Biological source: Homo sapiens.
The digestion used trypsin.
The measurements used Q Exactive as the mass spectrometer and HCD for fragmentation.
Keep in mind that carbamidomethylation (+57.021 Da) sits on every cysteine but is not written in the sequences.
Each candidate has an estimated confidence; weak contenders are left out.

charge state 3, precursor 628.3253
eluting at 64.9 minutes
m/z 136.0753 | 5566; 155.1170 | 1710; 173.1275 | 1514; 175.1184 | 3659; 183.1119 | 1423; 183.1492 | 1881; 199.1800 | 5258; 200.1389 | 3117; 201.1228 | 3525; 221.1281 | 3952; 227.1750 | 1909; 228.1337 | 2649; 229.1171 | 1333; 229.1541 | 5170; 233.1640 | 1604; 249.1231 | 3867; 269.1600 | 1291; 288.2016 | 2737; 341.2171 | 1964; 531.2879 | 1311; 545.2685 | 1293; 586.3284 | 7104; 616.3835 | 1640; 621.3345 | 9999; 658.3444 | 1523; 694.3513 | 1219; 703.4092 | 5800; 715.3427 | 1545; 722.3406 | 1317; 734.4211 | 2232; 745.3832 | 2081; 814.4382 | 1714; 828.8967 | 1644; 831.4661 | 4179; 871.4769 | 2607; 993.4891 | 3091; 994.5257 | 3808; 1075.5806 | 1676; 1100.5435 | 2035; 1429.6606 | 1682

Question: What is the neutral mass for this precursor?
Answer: The value is 1881.954 Da, the product of (m/z − 1.00728) and 3.

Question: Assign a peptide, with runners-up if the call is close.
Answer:
* IINIDDVNDHLPTFTR [near certain, 99%]

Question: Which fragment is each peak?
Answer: y5 = 621.33, a2 = 199.18, y1 = 175.12, y7 = 871.48, y6 = 734.42, y9 = 1100.54, b3 = 341.22, b2 = 227.18, y12 = 1429.66, y14 2+ = 828.90, y12 2+ = 715.34

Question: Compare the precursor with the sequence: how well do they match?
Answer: The calculated m/z comes out at 628.3268, for an error of -2.3 ppm.